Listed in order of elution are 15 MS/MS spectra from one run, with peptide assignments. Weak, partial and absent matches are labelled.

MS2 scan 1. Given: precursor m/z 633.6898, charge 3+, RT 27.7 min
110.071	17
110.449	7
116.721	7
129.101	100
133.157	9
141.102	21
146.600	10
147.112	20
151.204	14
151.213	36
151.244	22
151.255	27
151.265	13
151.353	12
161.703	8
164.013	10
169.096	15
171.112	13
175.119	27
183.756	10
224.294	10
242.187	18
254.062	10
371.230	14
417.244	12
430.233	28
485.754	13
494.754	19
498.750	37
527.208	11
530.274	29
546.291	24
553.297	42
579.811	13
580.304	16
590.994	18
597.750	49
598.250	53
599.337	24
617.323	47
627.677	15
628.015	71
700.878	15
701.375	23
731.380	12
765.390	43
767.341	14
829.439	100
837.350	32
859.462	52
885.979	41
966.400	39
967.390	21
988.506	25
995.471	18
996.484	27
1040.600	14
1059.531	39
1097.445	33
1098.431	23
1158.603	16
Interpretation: KLKELEVAEGGKAELER
Confidence in the match: confident
Mods: none
Mass error: +0.1 ppm
Source protein: Hsp90 co-chaperone Cdc37 (CDC37, Q16543)
Organism: Homo sapiens
Observed mass: 1898.048 Da
Order not shown by the fragments: L5-E6, G10-K12, L15-E16
Assigned peaks:
110.071	17	?
110.449	7	?
116.721	7	?
129.101	100	?
133.157	9	?
141.102	21	?
146.600	10	?
147.112	20	?
151.204	14	?
151.213	36	?
151.244	22	?
151.255	27	?
151.265	13	?
151.353	12	?
161.703	8	?
164.013	10	?
169.096	15	?
171.112	13	int VA
175.119	27	y(1)
183.756	10	?
224.294	10	?
242.187	18	b(2)
254.062	10	?
371.230	14	b(6)^2
417.244	12	y(3)
430.233	28	y(8)^2
485.754	13	y(9)-H2O^2
494.754	19	y(9)^2
498.750	37	?
527.208	11	?
530.274	29	y(10)^2
546.291	24	y(4)
553.297	42	y(15)^3
579.811	13	y(11)^2
580.304	16	?
590.994	18	y(16)^3
597.750	49	?
598.250	53	?
599.337	24	?
617.323	47	y(5)
627.677	15	precursor-H2O^3
628.015	71	precursor-NH3^3
700.878	15	y(13)^2
701.375	23	y(13)^2 isotope
731.380	12	?
765.390	43	y(14)^2
767.341	14	?
829.439	100	y(15)^2
837.350	32	?
859.462	52	y(8)
885.979	41	y(16)^2
966.400	39	?
967.390	21	?
988.506	25	y(9)
995.471	18	?
996.484	27	?
1040.600	14	b(9)
1059.531	39	y(10)
1097.445	33	?
1098.431	23	?
1158.603	16	y(11)

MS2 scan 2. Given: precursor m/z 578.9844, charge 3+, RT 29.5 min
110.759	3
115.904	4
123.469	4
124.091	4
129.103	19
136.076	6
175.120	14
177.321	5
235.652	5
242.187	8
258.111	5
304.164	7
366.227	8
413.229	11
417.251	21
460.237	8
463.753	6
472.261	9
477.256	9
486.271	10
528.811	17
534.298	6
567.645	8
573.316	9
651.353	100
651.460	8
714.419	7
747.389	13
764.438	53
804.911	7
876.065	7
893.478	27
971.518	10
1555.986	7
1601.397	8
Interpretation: KIKQSEQELAYLER
Confidence in the match: confident
Mods: none
Mass error: +0.1 ppm
Source protein: RNA-binding protein 6 (RBM6, P78332)
Organism: Homo sapiens
Observed mass: 1733.931 Da
Order not shown by the fragments: K1-I2, K3-E6, A10-Y11
Assigned peaks:
110.759	3	?
115.904	4	?
123.469	4	?
124.091	4	?
129.103	19	?
136.076	6	Imm-Y
175.120	14	y(1)
177.321	5	?
235.652	5	?
242.187	8	b(2)
258.111	5	int EQ
304.164	7	y(2)
366.227	8	?
413.229	11	b(7)-NH3^2
417.251	21	y(3)
460.237	8	?
463.753	6	?
472.261	9	?
477.256	9	b(8)-H2O^2
486.271	10	b(8)^2
528.811	17	?
534.298	6	b(9)-NH3^2
567.645	8	?
573.316	9	precursor-NH3^3
651.353	100	y(5)
651.460	8	?
714.419	7	b(6)
747.389	13	y(12)^2
764.438	53	y(6)
804.911	7	?
876.065	7	?
893.478	27	y(7)
971.518	10	b(8)
1555.986	7	?
1601.397	8	?

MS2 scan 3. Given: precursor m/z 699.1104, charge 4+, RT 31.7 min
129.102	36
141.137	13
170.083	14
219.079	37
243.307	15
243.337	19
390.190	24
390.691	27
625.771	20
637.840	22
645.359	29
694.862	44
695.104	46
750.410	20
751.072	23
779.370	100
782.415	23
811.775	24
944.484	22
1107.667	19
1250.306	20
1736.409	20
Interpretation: DMNGKSLDGKAIKVEQATKPSFESGR
Confidence in the match: possible
Observed mass: 2792.412 Da
Assigned peaks:
129.102	36	?
141.137	13	?
170.083	14	?
219.079	37	a(2)
243.307	15	?
243.337	19	?
390.190	24	y(7)^2
390.691	27	?
625.771	20	?
637.840	22	?
645.359	29	?
694.862	44	precursor-NH3^4
695.104	46	?
750.410	20	?
751.072	23	?
779.370	100	y(7)
782.415	23	y(14)^2
811.775	24	y(23)^3
944.484	22	?
1107.667	19	?
1250.306	20	?
1736.409	20	?

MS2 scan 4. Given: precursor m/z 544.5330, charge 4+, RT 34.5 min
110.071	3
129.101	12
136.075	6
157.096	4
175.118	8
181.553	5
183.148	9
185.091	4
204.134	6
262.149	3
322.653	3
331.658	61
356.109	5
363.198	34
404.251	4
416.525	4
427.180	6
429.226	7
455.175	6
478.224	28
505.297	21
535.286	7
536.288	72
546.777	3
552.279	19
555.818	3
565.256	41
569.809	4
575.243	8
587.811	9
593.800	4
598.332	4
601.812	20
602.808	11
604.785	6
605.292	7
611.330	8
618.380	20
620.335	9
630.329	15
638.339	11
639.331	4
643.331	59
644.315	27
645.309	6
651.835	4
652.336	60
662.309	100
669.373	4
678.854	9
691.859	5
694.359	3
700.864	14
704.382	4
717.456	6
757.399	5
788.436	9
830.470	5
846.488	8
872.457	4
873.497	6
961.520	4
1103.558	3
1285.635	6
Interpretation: SGM[Oxidation]KIGRIEDVTPIPSDSTR
Confidence in the match: probable
Mods: oxidation on M3
Mass error: +1.3 ppm
Source protein: Small ribosomal subunit protein uS11 (RPS14, P62263)
Organism: Homo sapiens
Observed mass: 2174.103 Da
Order not shown by the fragments: S1-D10, S18-T19
Assigned peaks:
110.071	3	?
129.101	12	?
136.075	6	?
157.096	4	int PS-CO
175.118	8	y(1)
181.553	5	?
183.148	9	?
185.091	4	int PS
204.134	6	?
262.149	3	?
322.653	3	y(6)-H2O^2
331.658	61	y(6)^2
356.109	5	?
363.198	34	y(3)
404.251	4	?
416.525	4	?
427.180	6	?
429.226	7	?
455.175	6	?
478.224	28	y(4)
505.297	21	?
535.286	7	?
536.288	72	?
546.777	3	?
552.279	19	b(10)^2
555.818	3	?
565.256	41	y(5)
569.809	4	?
575.243	8	?
587.811	9	?
593.800	4	?
598.332	4	?
601.812	20	b(11)^2
602.808	11	?
604.785	6	?
605.292	7	?
611.330	8	?
618.380	20	?
620.335	9	?
630.329	15	?
638.339	11	?
639.331	4	?
643.331	59	b(12)-H2O^2
644.315	27	?
645.309	6	?
651.835	4	?
652.336	60	b(12)^2
662.309	100	y(6)
669.373	4	?
678.854	9	?
691.859	5	b(13)-H2O^2
694.359	3	?
700.864	14	b(13)^2
704.382	4	?
717.456	6	?
757.399	5	b(14)^2
788.436	9	?
830.470	5	?
846.488	8	?
872.457	4	?
873.497	6	?
961.520	4	?
1103.558	3	b(10)
1285.635	6	?

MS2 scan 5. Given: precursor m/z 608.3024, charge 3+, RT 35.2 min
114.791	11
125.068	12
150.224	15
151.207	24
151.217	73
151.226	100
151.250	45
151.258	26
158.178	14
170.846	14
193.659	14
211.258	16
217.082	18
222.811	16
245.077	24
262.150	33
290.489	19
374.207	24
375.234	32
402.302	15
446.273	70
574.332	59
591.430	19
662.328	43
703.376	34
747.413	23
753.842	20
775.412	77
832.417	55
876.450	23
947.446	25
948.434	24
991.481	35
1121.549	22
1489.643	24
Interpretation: AFRETGITDEEQAISR
Confidence in the match: confident
Mods: none
Mass error: -0.2 ppm
Source protein: Ubiquitin carboxyl-terminal hydrolase 25 (USP25, Q9UHP3)
Organism: Homo sapiens
Observed mass: 1821.885 Da
Order not shown by the fragments: A1-G6, S15-R16
Assigned peaks:
114.791	11	?
125.068	12	?
150.224	15	?
151.207	24	?
151.217	73	?
151.226	100	?
151.250	45	?
151.258	26	?
158.178	14	?
170.846	14	?
193.659	14	?
211.258	16	?
217.082	18	int TD
222.811	16	?
245.077	24	int DE
262.150	33	y(2)
290.489	19	?
374.207	24	?
375.234	32	y(3)
402.302	15	?
446.273	70	y(4)
574.332	59	y(5)
591.430	19	?
662.328	43	b(6)
703.376	34	y(6)
747.413	23	a(7)
753.842	20	?
775.412	77	b(7)
832.417	55	y(7)
876.450	23	b(8)
947.446	25	y(8)
948.434	24	?
991.481	35	b(9)
1121.549	22	?
1489.643	24	?

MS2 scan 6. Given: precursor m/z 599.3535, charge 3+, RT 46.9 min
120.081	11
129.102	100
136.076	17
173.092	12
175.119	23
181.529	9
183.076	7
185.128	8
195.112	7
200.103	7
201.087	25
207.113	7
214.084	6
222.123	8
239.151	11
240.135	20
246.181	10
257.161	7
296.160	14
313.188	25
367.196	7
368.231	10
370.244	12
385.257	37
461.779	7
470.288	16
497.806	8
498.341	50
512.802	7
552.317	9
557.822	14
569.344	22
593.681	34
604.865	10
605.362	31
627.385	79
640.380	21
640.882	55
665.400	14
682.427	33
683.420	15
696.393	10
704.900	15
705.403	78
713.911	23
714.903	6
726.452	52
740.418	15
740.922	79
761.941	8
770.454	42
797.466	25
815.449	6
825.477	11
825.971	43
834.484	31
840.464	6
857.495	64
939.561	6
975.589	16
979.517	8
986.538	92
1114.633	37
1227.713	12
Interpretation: KQLAQIKEMVELPLR
Confidence in the match: confident
Mods: none
Mass error: -0.2 ppm
Source protein: Transitional endoplasmic reticulum ATPase (VCP, P55072)
Organism: Homo sapiens
Observed mass: 1795.039 Da
Order not shown by the fragments: A4-Q5, P13-L14
Assigned peaks:
120.081	11	b(2)-H2O^2
129.102	100	?
136.076	17	?
173.092	12	?
175.119	23	y(1)
181.529	9	?
183.076	7	?
185.128	8	int LA
195.112	7	?
200.103	7	int AQ
201.087	25	?
207.113	7	?
214.084	6	?
222.123	8	?
239.151	11	b(2)-H2O
240.135	20	b(2)-NH3
246.181	10	?
257.161	7	b(2)
296.160	14	?
313.188	25	int QLA
367.196	7	?
368.231	10	y(3)-NH3
370.244	12	b(3)
385.257	37	y(3)
461.779	7	?
470.288	16	b(8)^2
497.806	8	?
498.341	50	y(4)
512.802	7	?
552.317	9	b(5)-NH3
557.822	14	y(9)^2
569.344	22	b(5)
593.681	34	precursor-NH3^3
604.865	10	?
605.362	31	y(10)-H2O^2
627.385	79	y(5)
640.380	21	?
640.882	55	?
665.400	14	b(6)-NH3
682.427	33	b(6)
683.420	15	?
696.393	10	?
704.900	15	y(12)-H2O^2
705.403	78	y(12)-NH3^2
713.911	23	y(12)^2
714.903	6	?
726.452	52	y(6)
740.418	15	?
740.922	79	?
761.941	8	y(13)-NH3^2
770.454	42	y(13)^2
797.466	25	?
815.449	6	?
825.477	11	y(14)-H2O^2
825.971	43	y(14)-NH3^2
834.484	31	y(14)^2
840.464	6	y(7)-NH3
857.495	64	y(7)
939.561	6	b(8)
975.589	16	?
979.517	8	?
986.538	92	y(8)
1114.633	37	y(9)
1227.713	12	y(10)

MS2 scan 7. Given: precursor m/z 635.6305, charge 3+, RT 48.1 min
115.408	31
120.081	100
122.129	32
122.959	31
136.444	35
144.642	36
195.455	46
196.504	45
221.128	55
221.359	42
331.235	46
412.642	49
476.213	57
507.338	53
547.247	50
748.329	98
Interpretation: GSKGFGFVTFENSADADR
Confidence in the match: possible
Observed mass: 1903.870 Da
Assigned peaks:
115.408	31	?
120.081	100	Imm-F
122.129	32	?
122.959	31	?
136.444	35	?
144.642	36	?
195.455	46	?
196.504	45	?
221.128	55	?
221.359	42	?
331.235	46	?
412.642	49	?
476.213	57	y(4)
507.338	53	?
547.247	50	y(5)
748.329	98	y(7)

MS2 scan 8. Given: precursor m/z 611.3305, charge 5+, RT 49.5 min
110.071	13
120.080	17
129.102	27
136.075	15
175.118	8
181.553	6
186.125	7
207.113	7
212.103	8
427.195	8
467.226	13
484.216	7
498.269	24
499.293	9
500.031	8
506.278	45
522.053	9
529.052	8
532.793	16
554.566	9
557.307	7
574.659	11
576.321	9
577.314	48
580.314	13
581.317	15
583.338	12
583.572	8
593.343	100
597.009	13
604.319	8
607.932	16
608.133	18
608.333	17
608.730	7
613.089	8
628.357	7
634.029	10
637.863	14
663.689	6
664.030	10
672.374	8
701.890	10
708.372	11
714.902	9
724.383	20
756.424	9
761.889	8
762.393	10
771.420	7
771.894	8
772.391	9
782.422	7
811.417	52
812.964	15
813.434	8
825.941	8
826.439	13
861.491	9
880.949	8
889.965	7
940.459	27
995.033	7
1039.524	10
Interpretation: HSELLQKVEPLQKGSPKNVESFASMLR
Confidence in the match: confident
Mods: none
Mass error: -0.5 ppm
Source protein: Small ribosomal subunit protein bS1m (MRPS28, Q9Y2Q9)
Organism: Homo sapiens
Observed mass: 3051.616 Da
Order not shown by the fragments: H1-L4, K7-E9, G14-K17, S24-L26
Assigned peaks:
110.071	13	Imm-H
120.080	17	Imm-F
129.102	27	?
136.075	15	?
175.118	8	y(1)
181.553	6	?
186.125	7	int KG
207.113	7	?
212.103	8	?
427.195	8	?
467.226	13	b(4)
484.216	7	?
498.269	24	?
499.293	9	?
500.031	8	?
506.278	45	y(4)
522.053	9	?
529.052	8	?
532.793	16	b(9)^2
554.566	9	?
557.307	7	?
574.659	11	?
576.321	9	?
577.314	48	y(5)
580.314	13	b(5)
581.317	15	b(10)^2
583.338	12	?
583.572	8	?
593.343	100	?
597.009	13	?
604.319	8	?
607.932	16	precursor-NH3^5
608.133	18	precursor-NH3^5 isotope
608.333	17	precursor-NH3^5 2nd isotope
608.730	7	?
613.089	8	?
628.357	7	?
634.029	10	b(17)^3
637.863	14	b(11)^2
663.689	6	y(18)^3
664.030	10	y(18)^3 isotope
672.374	8	?
701.890	10	b(12)^2
708.372	11	b(6)
714.902	9	?
724.383	20	y(6)
756.424	9	?
761.889	8	y(14)^2
762.393	10	y(14)^2 isotope
771.420	7	?
771.894	8	?
772.391	9	?
782.422	7	y(21)^3
811.417	52	y(7)
812.964	15	?
813.434	8	?
825.941	8	y(15)^2
826.439	13	y(15)^2 isotope
861.491	9	?
880.949	8	y(16)-H2O^2
889.965	7	y(16)^2
940.459	27	y(8)
995.033	7	y(18)^2
1039.524	10	y(9)

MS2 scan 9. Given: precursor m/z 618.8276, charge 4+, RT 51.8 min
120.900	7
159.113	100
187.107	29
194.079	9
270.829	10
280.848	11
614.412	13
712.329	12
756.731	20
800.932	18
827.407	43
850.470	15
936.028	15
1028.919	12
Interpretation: SVEESAGLVGLKLPHQPGGKGWEP
Confidence in the match: possible
Observed mass: 2471.281 Da
Assigned peaks:
120.900	7	?
159.113	100	a(2)
187.107	29	b(2)
194.079	9	?
270.829	10	?
280.848	11	?
614.412	13	?
712.329	12	y(7)-H2O
756.731	20	?
800.932	18	y(15)^2
827.407	43	y(8)
850.470	15	y(16)^2
936.028	15	?
1028.919	12	?

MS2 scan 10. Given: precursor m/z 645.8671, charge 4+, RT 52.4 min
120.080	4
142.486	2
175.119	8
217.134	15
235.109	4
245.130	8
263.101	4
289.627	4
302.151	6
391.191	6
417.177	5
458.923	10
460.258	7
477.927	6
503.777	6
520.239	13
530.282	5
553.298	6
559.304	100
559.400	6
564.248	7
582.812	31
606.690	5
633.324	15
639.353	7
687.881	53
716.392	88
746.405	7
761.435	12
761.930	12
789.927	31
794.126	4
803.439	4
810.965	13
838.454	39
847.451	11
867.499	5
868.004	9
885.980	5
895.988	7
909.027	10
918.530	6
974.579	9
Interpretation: SIIRNVKGPVREGDVLTLLESER
Confidence in the match: probable
Mods: none
Mass error: -0.1 ppm
Source protein: Small ribosomal subunit protein eS28 (RPS28, P62857)
Organism: Homo sapiens
Observed mass: 2579.439 Da
Order not shown by the fragments: S1-I2, I3-D14, S21-E22
Assigned peaks:
120.080	4	?
142.486	2	?
175.119	8	y(1)
217.134	15	?
235.109	4	?
245.130	8	?
263.101	4	?
289.627	4	?
302.151	6	?
391.191	6	y(3)
417.177	5	?
458.923	10	?
460.258	7	?
477.927	6	?
503.777	6	?
520.239	13	y(4)
530.282	5	?
553.298	6	?
559.304	100	?
559.400	6	?
564.248	7	?
582.812	31	?
606.690	5	?
633.324	15	y(5)
639.353	7	?
687.881	53	?
716.392	88	?
746.405	7	y(6)
761.435	12	b(14)^2
761.930	12	b(14)^2 isotope
789.927	31	?
794.126	4	y(21)^3
803.439	4	?
810.965	13	b(15)^2
838.454	39	?
847.451	11	y(7)
867.499	5	b(16)^2
868.004	9	b(16)^2 isotope
885.980	5	?
895.988	7	?
909.027	10	b(17)-H2O^2
918.530	6	?
974.579	9	b(18)^2

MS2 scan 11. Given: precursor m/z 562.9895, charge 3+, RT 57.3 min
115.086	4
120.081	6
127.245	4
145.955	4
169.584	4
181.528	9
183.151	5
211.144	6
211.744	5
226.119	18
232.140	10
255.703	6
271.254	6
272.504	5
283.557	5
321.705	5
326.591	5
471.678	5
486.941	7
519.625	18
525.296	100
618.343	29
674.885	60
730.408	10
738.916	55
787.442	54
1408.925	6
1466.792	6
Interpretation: IPQLLLERYVTEGR
Confidence in the match: probable
Mods: none
Mass error: +0.1 ppm
Source protein: ATP-dependent RNA helicase DHX30 (DHX30, Q7L2E3)
Organism: Homo sapiens
Observed mass: 1685.947 Da
Order not shown by the fragments: L5-E12, G13-R14
Assigned peaks:
115.086	4	?
120.081	6	?
127.245	4	?
145.955	4	?
169.584	4	?
181.528	9	?
183.151	5	a(2)
211.144	6	b(2)
211.744	5	?
226.119	18	int PQ
232.140	10	y(2)
255.703	6	?
271.254	6	?
272.504	5	?
283.557	5	?
321.705	5	?
326.591	5	?
471.678	5	?
486.941	7	?
519.625	18	?
525.296	100	y(13)^3
618.343	29	y(10)^2
674.885	60	y(11)^2
730.408	10	y(12)-NH3^2
738.916	55	y(12)^2
787.442	54	y(13)^2
1408.925	6	?
1466.792	6	?

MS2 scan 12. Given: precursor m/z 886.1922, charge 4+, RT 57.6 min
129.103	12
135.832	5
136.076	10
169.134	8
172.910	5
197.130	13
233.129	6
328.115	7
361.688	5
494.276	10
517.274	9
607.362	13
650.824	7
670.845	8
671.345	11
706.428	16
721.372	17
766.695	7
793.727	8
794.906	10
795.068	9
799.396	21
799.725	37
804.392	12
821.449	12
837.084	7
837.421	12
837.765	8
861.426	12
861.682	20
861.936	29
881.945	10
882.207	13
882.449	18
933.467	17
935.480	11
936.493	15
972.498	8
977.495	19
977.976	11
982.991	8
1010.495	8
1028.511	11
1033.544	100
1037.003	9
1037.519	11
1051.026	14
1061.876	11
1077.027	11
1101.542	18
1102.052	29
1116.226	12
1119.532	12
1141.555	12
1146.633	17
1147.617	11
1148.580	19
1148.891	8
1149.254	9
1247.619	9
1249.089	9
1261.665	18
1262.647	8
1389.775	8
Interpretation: VPYPRPGTC[Carbamidomethyl]PSKTFGGFDSTKDLPDDVITFAR
Confidence in the match: probable
Mods: carbamidomethylation on C9
Mass error: +1.4 ppm
Source protein: Semaphorin-3A (SEMA3A, Q14563)
Organism: Homo sapiens
Observed mass: 3540.740 Da
Order not shown by the fragments: Y3-C9, P10-K12, G15-D18, S19-T20, T29-R32
Assigned peaks:
129.103	12	?
135.832	5	?
136.076	10	Imm-Y
169.134	8	a(2)
172.910	5	?
197.130	13	b(2)
233.129	6	?
328.115	7	int PDD
361.688	5	?
494.276	10	y(4)
517.274	9	y(9)^2
607.362	13	y(5)
650.824	7	?
670.845	8	b(12)^2
671.345	11	b(12)^2 isotope
706.428	16	y(6)
721.372	17	b(13)^2
766.695	7	?
793.727	8	?
794.906	10	b(14)^2
795.068	9	?
799.396	21	b(22)^3
799.725	37	b(22)^3 isotope
804.392	12	?
821.449	12	y(7)
837.084	7	b(23)^3
837.421	12	b(23)^3 isotope
837.765	8	?
861.426	12	y(31)^4
861.682	20	y(31)^4 isotope
861.936	29	y(31)^4 2nd isotope
881.945	10	precursor-NH3^4
882.207	13	?
882.449	18	?
933.467	17	?
935.480	11	?
936.493	15	y(8)
972.498	8	?
977.495	19	y(18)^2
977.976	11	?
982.991	8	b(18)^2
1010.495	8	b(9)-H2O
1028.511	11	b(9)
1033.544	100	y(9)
1037.003	9	?
1037.519	11	?
1051.026	14	y(19)^2
1061.876	11	?
1077.027	11	b(20)^2
1101.542	18	y(20)^2
1102.052	29	y(20)^2 isotope
1116.226	12	?
1119.532	12	?
1141.555	12	?
1146.633	17	y(10)
1147.617	11	?
1148.580	19	?
1148.891	8	?
1149.254	9	?
1247.619	9	?
1249.089	9	?
1261.665	18	y(11)
1262.647	8	?
1389.775	8	y(12)

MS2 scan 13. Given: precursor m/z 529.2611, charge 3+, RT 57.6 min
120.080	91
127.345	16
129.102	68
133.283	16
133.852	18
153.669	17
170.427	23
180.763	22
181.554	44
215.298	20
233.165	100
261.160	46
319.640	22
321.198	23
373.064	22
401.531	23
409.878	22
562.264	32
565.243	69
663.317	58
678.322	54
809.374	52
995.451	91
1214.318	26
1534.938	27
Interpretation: FLAMKWMITEC[Carbamidomethyl]R
Confidence in the match: confident
Mods: carbamidomethylation on C11
Mass error: -0.0 ppm
Source protein: Small ribosomal subunit protein uS7m (MRPS7, Q9Y2R9)
Organism: Homo sapiens
Observed mass: 1584.761 Da
Order not shown by the fragments: F1-L2, A3-M4, T9-R12
Assigned peaks:
120.080	91	Imm-F
127.345	16	?
129.102	68	?
133.283	16	?
133.852	18	?
153.669	17	?
170.427	23	?
180.763	22	?
181.554	44	?
215.298	20	?
233.165	100	a(2)
261.160	46	b(2)
319.640	22	?
321.198	23	?
373.064	22	?
401.531	23	?
409.878	22	?
562.264	32	y(8)^2
565.243	69	y(4)
663.317	58	y(10)^2
678.322	54	y(5)
809.374	52	y(6)
995.451	91	y(7)
1214.318	26	?
1534.938	27	?

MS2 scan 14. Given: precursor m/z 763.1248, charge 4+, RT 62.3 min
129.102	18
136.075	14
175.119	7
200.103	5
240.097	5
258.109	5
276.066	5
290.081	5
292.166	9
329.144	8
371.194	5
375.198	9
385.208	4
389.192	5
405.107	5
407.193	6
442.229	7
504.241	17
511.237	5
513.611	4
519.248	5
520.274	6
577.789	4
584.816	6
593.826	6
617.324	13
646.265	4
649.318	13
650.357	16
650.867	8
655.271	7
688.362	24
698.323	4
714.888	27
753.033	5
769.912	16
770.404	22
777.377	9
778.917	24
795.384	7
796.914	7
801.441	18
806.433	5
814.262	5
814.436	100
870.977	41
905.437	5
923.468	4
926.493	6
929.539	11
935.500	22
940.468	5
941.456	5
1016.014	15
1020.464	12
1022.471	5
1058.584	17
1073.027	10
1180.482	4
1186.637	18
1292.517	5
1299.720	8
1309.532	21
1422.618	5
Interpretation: YKDLEQQDC[Carbamidomethyl]EIAQEIQEKLAIEAER
Confidence in the match: confident
Mods: carbamidomethylation on C9
Mass error: -0.3 ppm
Source protein: Coiled-coil domain-containing protein 50 (CCDC50, Q8IVM0)
Organism: Homo sapiens
Observed mass: 3048.470 Da
Order not shown by the fragments: Y1-K2, A23-E24
Assigned peaks:
129.102	18	?
136.075	14	Imm-Y
175.119	7	y(1)
200.103	5	int AQ
240.097	5	int EQ-H2O
258.109	5	int EQ
276.066	5	int DC[Carbamidomethyl]
290.081	5	int C[Carbamidomethyl]E
292.166	9	b(2)
329.144	8	int AQE
371.194	5	int LEQ
375.198	9	y(3)
385.208	4	int AIEA
389.192	5	b(6)^2
405.107	5	int DC[Carbamidomethyl]E
407.193	6	b(3)
442.229	7	int EIAQ
504.241	17	y(4)
511.237	5	?
513.611	4	?
519.248	5	?
520.274	6	b(4)
577.789	4	?
584.816	6	y(10)-H2O^2
593.826	6	y(10)^2
617.324	13	y(5)
646.265	4	b(10)-H2O^2
649.318	13	b(5)
650.357	16	?
650.867	8	?
655.271	7	b(10)^2
688.362	24	y(6)
698.323	4	?
714.888	27	y(12)^2
753.033	5	?
769.912	16	y(13)-H2O^2
770.404	22	y(13)-NH3^2
777.377	9	b(6)
778.917	24	y(13)^2
795.384	7	?
796.914	7	?
801.441	18	y(7)
806.433	5	?
814.262	5	?
814.436	100	y(14)^2
870.977	41	y(15)^2
905.437	5	b(7)
923.468	4	?
926.493	6	y(16)-H2O^2
929.539	11	y(8)
935.500	22	y(16)^2
940.468	5	?
941.456	5	?
1016.014	15	?
1020.464	12	b(8)
1022.471	5	?
1058.584	17	y(9)
1073.027	10	y(18)^2
1180.482	4	?
1186.637	18	y(10)
1292.517	5	b(10)-NH3
1299.720	8	y(11)
1309.532	21	b(10)
1422.618	5	b(11)

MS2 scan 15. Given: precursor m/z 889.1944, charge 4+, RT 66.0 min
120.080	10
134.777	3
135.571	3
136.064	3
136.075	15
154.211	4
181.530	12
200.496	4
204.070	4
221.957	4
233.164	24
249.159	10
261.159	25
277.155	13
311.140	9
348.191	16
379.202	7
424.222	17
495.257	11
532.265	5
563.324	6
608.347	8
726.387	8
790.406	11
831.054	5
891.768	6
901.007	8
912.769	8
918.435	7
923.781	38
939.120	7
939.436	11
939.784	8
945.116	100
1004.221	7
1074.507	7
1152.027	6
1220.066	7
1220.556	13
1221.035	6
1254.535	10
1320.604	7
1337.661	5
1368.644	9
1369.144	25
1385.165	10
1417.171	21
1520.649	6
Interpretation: LFYLALPPTVYEAVTKNIHESC[Carbamidomethyl]M[Oxidation]SQIGWNR
Confidence in the match: probable
Mods: carbamidomethylation on C22 and oxidation on M23
Mass error: -1.4 ppm
Source protein: Glucose-6-phosphate 1-dehydrogenase (G6PD, P11413)
Organism: Homo sapiens
Observed mass: 3552.748 Da
Order not shown by the fragments: L1-F2, L4-A5, P8-V10, Y11-I18, H19-E20, S21-I26, G27-R30
Assigned peaks:
120.080	10	Imm-F
134.777	3	?
135.571	3	?
136.064	3	?
136.075	15	Imm-Y
154.211	4	?
181.530	12	?
200.496	4	?
204.070	4	?
221.957	4	?
233.164	24	a(2)
249.159	10	int YL-CO
261.159	25	b(2)
277.155	13	int YL
311.140	9	int FY
348.191	16	int YLA
379.202	7	?
424.222	17	b(3)
495.257	11	int FYLA
532.265	5	y(4)
563.324	6	?
608.347	8	b(5)
726.387	8	?
790.406	11	?
831.054	5	?
891.768	6	?
901.007	8	?
912.769	8	y(23)^3
918.435	7	?
923.781	38	?
939.120	7	?
939.436	11	?
939.784	8	?
945.116	100	y(24)^3
1004.221	7	?
1074.507	7	?
1152.027	6	?
1220.066	7	y(20)^2
1220.556	13	?
1221.035	6	?
1254.535	10	y(10)
1320.604	7	?
1337.661	5	?
1368.644	9	y(23)^2
1369.144	25	y(23)^2 isotope
1385.165	10	y(24)-CH4SO^2
1417.171	21	y(24)^2
1520.649	6	y(12)

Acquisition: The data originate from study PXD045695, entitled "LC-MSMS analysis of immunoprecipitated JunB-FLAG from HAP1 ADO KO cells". The sample analysed here came from Homo sapiens. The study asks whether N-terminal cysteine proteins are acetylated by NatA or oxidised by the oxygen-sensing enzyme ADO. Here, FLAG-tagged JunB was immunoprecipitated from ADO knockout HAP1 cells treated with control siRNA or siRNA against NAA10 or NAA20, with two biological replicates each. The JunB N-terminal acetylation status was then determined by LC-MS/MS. Conditions of this sample: strain: HAP1; material: cells; genotype: ADO knockout, transfected with JUNB-FLAG plasmid; health: chronic myelogenous leukemia derived cell line; treatment: non-targeting control siRNA; dose: 25 nM siRNA; medium: IMDM; extract: JUNB-FLAG immunoprecipitation (Flag-Trap), Arg-C digest. Fragment spectra were generated by HCD and measured on Orbitrap Eclipse.